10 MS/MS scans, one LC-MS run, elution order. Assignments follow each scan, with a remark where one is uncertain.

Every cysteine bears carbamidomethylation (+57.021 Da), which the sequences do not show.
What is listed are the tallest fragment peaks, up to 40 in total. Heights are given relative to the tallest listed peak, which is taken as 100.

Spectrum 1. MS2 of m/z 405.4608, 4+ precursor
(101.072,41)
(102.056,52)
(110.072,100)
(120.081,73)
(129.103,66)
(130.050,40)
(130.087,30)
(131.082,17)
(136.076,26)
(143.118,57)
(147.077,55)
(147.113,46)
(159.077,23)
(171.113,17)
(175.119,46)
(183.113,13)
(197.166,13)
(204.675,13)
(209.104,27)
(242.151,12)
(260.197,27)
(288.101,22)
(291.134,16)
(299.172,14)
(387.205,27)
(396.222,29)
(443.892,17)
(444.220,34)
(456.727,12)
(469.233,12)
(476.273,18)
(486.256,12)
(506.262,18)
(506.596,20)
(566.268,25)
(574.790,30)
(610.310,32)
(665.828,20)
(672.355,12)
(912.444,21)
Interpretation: TGLQAHVW[Trp->Kynurenin]RPGAGHQ
How sure: highly likely, 85%
PTMs: oxidation to kynurenine on W8
Source protein: Synaptopodin 2-like protein (SYNPO2L, Q9H987)
Position in protein: 963-977
Fragment ions: 101.072 Q immonium | 110.072 H immonium | 130.050 y1-NH3 | 131.082 a2 | 147.077 y1 | 159.077 b2 | 299.172 internal GLQ | 456.727 y8++ | 506.262 y9++ | 506.596 y14+++ | 566.268 y6 | 574.790 y10++ | 610.310 y11++ | 665.828 y12-NH3++ | 912.444 y8

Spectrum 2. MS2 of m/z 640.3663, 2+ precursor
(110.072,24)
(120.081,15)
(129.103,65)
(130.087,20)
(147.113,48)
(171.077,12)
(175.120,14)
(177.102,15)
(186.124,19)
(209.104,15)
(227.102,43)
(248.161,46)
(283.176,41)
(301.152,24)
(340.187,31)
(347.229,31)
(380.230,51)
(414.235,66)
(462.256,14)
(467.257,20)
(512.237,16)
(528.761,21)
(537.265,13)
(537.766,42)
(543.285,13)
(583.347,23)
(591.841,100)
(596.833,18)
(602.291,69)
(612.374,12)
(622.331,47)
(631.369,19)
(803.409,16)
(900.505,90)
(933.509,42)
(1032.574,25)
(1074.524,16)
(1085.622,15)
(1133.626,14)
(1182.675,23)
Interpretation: PPGKPEVIDVTK
How sure: almost certain, 99%
PTMs: none
Source protein: Titin (TTN, Q8WZ42)
Position in protein: 20119-20130
Peptide ends: one end was not made by the enzyme
Fragment ions: 129.103 y1-H2O | 130.087 y1-NH3 | 147.113 y1 | 177.102 b2-H2O | 186.124 internal GK | 227.102 internal PE | 248.161 y2 | 283.176 internal PGK | 347.229 y3 | 380.230 b4 | 462.256 y4 | 467.257 b9++ | 591.841 y11++ | 900.505 y8 | 933.509 b9 | 1032.574 b10 | 1085.622 y10 | 1133.626 b11 | 1182.675 y11

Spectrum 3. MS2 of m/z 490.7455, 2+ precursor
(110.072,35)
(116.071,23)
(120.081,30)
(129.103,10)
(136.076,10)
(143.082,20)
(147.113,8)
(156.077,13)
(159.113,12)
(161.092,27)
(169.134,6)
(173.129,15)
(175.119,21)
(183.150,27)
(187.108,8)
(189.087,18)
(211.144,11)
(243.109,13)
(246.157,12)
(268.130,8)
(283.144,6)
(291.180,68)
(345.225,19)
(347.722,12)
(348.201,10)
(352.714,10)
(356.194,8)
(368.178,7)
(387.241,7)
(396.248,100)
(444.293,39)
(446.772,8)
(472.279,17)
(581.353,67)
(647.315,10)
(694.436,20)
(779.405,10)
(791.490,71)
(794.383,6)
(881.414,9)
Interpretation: VSFYQLSH
How sure: highly likely, 90%
PTMs: none
Source protein: Sarcoplasmic/endoplasmic reticulum calcium ATPase 2 (ATP2A2, P16615)
Position in protein: 864-871
Peptide ends: one end was not made by the enzyme
Fragment ions: 110.072 H immonium | 120.081 F immonium | 136.076 Y immonium | 156.077 y1 | 159.113 a2 | 187.108 b2 | 243.109 y2 | 356.194 y3 | 647.315 y5 | 794.383 y6 | 881.414 y7

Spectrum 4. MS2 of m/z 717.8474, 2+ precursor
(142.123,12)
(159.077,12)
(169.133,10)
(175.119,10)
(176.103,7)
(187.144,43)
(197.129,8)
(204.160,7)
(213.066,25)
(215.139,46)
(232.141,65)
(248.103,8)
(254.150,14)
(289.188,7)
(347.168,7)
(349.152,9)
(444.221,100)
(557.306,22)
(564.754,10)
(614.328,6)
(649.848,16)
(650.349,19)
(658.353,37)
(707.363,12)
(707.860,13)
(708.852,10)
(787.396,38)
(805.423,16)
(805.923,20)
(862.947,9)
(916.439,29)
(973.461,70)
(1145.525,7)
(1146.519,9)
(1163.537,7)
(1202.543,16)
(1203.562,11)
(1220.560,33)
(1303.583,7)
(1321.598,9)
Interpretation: ITGW[Trp->Kynurenin]GEETLPDGR
How sure: highly likely, 90%
PTMs: oxidation to kynurenine on W4
Source protein: Tubulointerstitial nephritis antigen-like (TINAGL1, Q9GZM7)
Position in protein: 404-416
Fragment ions: 159.077 internal TG | 175.119 y1 | 187.144 a2 | 197.129 b2-H2O | 215.139 b2 | 232.141 y2 | 248.103 internal GW[Trp->Kynurenin] | 254.150 b3-H2O | 347.168 y3 | 349.152 internal TGW[Trp->Kynurenin] | 444.221 y4 | 557.306 y5 | 658.353 y6 | 787.396 y7 | 916.439 y8 | 973.461 y9 | 1145.525 y10-H2O | 1146.519 y10-NH3 | 1163.537 y10 | 1202.543 y11-H2O | 1203.562 b11 | 1220.560 y11 | 1303.583 y12-H2O | 1321.598 y12

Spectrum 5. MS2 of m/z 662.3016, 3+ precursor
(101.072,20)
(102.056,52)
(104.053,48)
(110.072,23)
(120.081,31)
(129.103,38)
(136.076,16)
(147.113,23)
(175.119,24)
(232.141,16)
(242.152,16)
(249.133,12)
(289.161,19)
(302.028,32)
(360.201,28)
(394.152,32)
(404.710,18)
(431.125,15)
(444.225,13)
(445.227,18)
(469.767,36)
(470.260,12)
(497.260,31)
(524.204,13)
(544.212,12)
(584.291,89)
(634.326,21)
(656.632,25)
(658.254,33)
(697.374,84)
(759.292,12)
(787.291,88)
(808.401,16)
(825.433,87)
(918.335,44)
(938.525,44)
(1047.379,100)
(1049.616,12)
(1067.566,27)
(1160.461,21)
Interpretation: M[Oxidation]EGD[Dehydrated]LNEMEIQLSHANR
How sure: about even, 60%
Next best: M[Oxidation]E[Dehydrated]GDLNEMEIQLSHANR, less likely, 25%
Same sequence; the site is what is uncertain.
Fragment ions for the leading candidate: 101.072 Q immonium | 102.056 E immonium | 104.053 M immonium | 110.072 H immonium | 175.119 y1 | 242.152 internal IQ | 249.133 y4++ | 289.161 y2 | 360.201 y3 | 404.710 y7-NH3++ | 431.125 b4 | 469.767 y8++ | 497.260 y4 | 544.212 b5 | 584.291 y5 | 656.632 p-NH3+++ | 658.254 b6 | 697.374 y6 | 787.291 b7 | 808.401 y7-NH3 | 825.433 y7 | 918.335 b8 | 938.525 y8 | 1047.379 b9 | 1067.566 y9 | 1160.461 b10

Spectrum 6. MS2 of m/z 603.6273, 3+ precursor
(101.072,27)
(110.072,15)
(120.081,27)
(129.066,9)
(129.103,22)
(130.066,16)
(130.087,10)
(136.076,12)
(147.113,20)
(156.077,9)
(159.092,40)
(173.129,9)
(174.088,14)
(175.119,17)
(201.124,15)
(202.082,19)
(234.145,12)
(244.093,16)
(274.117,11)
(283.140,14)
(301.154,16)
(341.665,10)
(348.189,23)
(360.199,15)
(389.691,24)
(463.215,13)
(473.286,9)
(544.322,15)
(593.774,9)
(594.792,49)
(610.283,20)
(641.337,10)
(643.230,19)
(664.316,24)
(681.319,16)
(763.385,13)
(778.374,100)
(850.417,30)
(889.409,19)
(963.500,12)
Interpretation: NSVSLSWQQPAFDGGSK via the M+1 peak
How sure: almost certain, 99%
PTMs: none
Source protein: Titin (TTN, Q8WZ42)
Position in protein: 27709-27725
Fragment ions: 101.072 Q immonium | 120.081 F immonium | 129.103 y1-H2O | 130.087 y1-NH3 | 147.113 y1 | 159.092 W immonium | 173.129 internal SL-CO | 174.088 a2 | 201.124 internal SL | 202.082 b2 | 234.145 y2 | 274.117 internal SW | 283.140 b3-H2O | 301.154 b3 | 348.189 y4 | 389.691 y8++ | 463.215 y5 | 610.283 y6 | 681.319 y7 | 778.374 y8 | 889.409 y9-NH3

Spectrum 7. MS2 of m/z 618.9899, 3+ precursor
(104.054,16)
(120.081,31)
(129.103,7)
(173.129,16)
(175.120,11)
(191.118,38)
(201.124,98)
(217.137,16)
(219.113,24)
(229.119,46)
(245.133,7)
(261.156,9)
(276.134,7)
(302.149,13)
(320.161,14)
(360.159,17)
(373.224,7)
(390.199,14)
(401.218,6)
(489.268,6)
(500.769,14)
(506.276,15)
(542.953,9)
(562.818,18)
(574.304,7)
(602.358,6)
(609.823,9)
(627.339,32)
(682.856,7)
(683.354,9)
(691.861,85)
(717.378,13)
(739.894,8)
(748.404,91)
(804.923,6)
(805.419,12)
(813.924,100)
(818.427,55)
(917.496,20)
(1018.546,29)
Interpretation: DIMLEELSHLSNR[Methyl]GAR
How sure: more likely than not, 80%
Fragment ions: 104.054 M immonium | 175.120 y1 | 201.124 a2 | 217.137 internal IM-CO | 229.119 b2 | 245.133 internal IM | 360.159 b3 | 506.276 y9++ | 542.953 y14+++ | 562.818 y10++ | 627.339 y11++ | 682.856 y12-H2O++ | 683.354 y12-NH3++ | 691.861 y12++ | 739.894 y13-NH3++ | 748.404 y13++ | 804.923 y14-H2O++ | 805.419 y14-H2O++ isotope | 813.924 y14++

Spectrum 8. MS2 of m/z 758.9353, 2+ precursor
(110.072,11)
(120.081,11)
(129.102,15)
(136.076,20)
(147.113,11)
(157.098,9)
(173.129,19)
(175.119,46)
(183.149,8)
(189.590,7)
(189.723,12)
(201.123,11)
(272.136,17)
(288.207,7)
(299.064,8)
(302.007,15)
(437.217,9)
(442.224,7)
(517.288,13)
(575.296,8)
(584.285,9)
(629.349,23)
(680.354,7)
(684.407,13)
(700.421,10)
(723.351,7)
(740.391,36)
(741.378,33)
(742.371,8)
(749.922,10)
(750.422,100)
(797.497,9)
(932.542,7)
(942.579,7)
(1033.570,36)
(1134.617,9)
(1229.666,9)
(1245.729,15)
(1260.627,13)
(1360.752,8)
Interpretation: RDSLLVIQW[Trp->Kynurenin]NIR
How sure: highly likely, 85%
PTMs: oxidation to kynurenine on W9
Source protein: Myosin-7 (MYH7, P12883)
Position in protein: 808-819
Fragment ions: 175.119 y1 | 272.136 b2 | 288.207 y2 | 575.296 y4-NH3 | 684.407 b6 | 749.922 p-H2O++ | 750.422 p-NH3++ | 797.497 b7 | 932.542 y7 | 1229.666 b10 | 1245.729 y10 | 1360.752 y11

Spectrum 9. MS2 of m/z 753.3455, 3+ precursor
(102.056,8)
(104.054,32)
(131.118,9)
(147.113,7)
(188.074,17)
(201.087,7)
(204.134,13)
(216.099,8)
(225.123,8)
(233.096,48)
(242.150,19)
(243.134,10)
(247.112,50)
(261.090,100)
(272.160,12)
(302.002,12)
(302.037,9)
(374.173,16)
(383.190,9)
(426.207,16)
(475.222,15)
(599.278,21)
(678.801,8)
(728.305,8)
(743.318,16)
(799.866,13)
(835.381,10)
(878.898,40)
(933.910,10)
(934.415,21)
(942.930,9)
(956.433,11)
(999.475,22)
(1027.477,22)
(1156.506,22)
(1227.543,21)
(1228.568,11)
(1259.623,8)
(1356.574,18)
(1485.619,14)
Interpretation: MELQSALEEAEAS[Formyl]LEHEEGK
How sure: highly likely, 85%
PTMs: formylation on S13
Source protein: Myosin-7 (MYH7, P12883)
Position in protein: 1538-1557
Fragment ions: 102.056 E immonium | 104.054 M immonium | 147.113 y1 | 201.087 internal EA | 204.134 y2 | 216.099 internal QS | 225.123 internal EL-H2O | 233.096 a2 | 242.150 internal LQ | 243.134 internal EL | 261.090 b2 | 272.160 internal SAL | 374.173 b3 | 599.278 y5 | 678.801 y12++ | 743.318 y13++ | 799.866 y14++ | 835.381 y15++ | 878.898 y16++ | 933.910 y17-H2O++ | 934.415 y17-NH3++ | 942.930 y17++ | 956.433 y8 | 999.475 y18++ | 1027.477 y9 | 1156.506 y10 | 1227.543 y11 | 1356.574 y12 | 1485.619 y13

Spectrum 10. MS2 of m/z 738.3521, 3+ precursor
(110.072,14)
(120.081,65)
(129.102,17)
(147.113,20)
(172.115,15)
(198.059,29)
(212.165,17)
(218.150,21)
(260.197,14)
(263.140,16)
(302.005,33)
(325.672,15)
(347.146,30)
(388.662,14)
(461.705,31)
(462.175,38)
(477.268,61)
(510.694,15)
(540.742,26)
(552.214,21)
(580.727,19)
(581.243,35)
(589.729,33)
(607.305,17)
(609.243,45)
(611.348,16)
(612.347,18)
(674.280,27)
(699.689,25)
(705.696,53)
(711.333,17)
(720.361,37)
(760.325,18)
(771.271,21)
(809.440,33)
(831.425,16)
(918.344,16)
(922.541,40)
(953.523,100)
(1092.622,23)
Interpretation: RIS[Phospho]DSHEDTGILDFSSLLK
How sure: more likely than not, 65%
Next best: RISDS[Phospho]HEDTGILDFSSLLK, less likely, 25%
Same sequence; the site is what is uncertain.
Source protein: Myosin-binding protein C, cardiac-type (MYBPC3, Q14896)
Position in protein: 282-300
Fragment ions for the leading candidate: 110.072 H immonium | 120.081 F immonium | 129.102 y1-H2O | 147.113 y1 | 260.197 y2 | 388.662 b6++ | 461.705 b8-H3PO4++ | 510.694 b8++ | 540.742 b10-H3PO4++ | 552.214 b4 | 580.727 b10-H2O++ | 589.729 b10++ | 705.696 p-H3PO4+++ | 711.333 b13-H3PO4++ | 760.325 b13++ | 809.440 y7 | 831.425 y15++ | 922.541 y8 | 1092.622 y10

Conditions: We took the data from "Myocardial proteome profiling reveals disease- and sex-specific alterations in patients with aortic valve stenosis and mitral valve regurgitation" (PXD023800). Species of origin: Homo sapiens. The sample: run type: pooled QC; method: Q Exactive HF-X, label-free data-dependent acquisition, unfractionated. The peptides result from digestion with trypsin. Fragmentation technique: HCD.